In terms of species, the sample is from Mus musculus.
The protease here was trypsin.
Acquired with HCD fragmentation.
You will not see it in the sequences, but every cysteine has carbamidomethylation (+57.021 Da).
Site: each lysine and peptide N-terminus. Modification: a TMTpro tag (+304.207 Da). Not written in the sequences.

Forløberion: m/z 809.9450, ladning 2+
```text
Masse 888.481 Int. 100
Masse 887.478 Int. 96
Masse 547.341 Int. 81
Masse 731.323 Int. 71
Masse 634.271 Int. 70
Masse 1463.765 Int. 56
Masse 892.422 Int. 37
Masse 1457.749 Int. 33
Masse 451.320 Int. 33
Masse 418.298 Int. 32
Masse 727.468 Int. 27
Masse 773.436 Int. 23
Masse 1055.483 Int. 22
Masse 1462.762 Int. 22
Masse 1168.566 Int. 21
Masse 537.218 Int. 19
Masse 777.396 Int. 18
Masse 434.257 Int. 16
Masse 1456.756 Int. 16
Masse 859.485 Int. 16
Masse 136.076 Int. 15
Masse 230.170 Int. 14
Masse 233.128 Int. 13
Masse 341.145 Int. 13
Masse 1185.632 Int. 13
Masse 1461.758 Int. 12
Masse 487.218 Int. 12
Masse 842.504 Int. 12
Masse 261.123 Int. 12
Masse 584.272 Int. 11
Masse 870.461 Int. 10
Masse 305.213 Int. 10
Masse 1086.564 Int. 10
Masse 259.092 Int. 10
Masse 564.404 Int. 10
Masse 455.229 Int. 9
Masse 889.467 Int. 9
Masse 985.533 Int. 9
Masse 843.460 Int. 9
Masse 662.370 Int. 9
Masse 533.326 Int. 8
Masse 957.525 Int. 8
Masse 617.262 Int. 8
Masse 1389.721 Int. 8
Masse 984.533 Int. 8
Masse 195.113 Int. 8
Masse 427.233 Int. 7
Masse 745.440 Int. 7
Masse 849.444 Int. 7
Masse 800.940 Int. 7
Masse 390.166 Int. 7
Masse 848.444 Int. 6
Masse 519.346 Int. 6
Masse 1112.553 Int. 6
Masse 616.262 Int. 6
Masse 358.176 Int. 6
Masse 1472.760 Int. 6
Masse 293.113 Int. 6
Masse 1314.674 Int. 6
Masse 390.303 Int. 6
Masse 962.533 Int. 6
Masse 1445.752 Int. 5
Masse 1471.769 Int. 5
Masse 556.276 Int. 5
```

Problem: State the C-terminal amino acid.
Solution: K (lysine).

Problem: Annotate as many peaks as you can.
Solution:
* 136.076 = Imm-Y
* 305.213 = intact tag
* 434.257 = b(1)
* 451.320 = y(1)
* 519.346 = a(2)
* 547.341 = b(2)
* 662.370 = b(3)
* 777.396 = b(4)
* 800.940 = prec-18(2+)
* 842.504 = y(4)
* 957.525 = y(5)
* 1168.566 = b(7)
* 1185.632 = y(7)

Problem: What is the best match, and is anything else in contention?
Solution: EIDDVYEK (confidence 0.90)